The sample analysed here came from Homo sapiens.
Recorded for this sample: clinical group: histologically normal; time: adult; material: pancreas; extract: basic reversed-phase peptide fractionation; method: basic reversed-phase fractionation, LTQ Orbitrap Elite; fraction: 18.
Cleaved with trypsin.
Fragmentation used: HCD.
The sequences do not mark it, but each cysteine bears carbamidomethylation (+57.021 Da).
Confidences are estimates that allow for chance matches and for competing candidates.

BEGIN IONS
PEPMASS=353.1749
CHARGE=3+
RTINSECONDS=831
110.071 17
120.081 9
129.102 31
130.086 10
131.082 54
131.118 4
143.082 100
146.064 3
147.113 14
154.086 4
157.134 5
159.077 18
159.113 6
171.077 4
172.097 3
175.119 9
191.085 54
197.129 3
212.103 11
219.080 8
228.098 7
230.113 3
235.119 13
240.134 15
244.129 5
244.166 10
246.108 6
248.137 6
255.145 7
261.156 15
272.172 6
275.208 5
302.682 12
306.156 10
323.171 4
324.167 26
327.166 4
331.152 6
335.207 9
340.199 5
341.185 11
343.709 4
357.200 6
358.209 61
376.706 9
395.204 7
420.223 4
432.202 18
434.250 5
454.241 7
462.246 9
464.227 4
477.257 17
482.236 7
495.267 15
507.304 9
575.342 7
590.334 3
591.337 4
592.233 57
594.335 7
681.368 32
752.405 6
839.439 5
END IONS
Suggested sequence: SMSASVHPNK
Match confidence: 0.99
Other contenders: none
Chemical formula: C43H72N14O15S | Share of listed intensity explained: 51% | Bonds covered: 9 of 9 | Source protein: Serine/threonine-protein kinase MARK2 (MARK2, Q7KZI7) | Residues: 533-542 | Protein's organism: Homo sapiens | Neutral mass: 1056.503 Da
Annotated peaks:
358.209 → y(3)
131.082 → y(2)²⁺
191.085 → a(2)
681.368 → y(6)
129.102 → y(1)-H2O
324.167 → y(9)³⁺
477.257 → y(4)-H2O
110.071 → H immonium
261.156 → y(2)
495.267 → y(4)
147.113 → y(1)
341.185 → y(6)²⁺
130.086 → y(1)-NH3
376.706 → y(7)²⁺
219.080 → b(2)
395.204 → internal-ASVH
594.335 → y(5)
228.098 → internal-SAS-H2O
752.405 → y(7)
248.137 → y(4)²⁺
246.108 → internal-SAS
244.129 → y(2)-NH3
839.439 → y(8)
340.199 → y(3)-H2O
420.223 → y(8)²⁺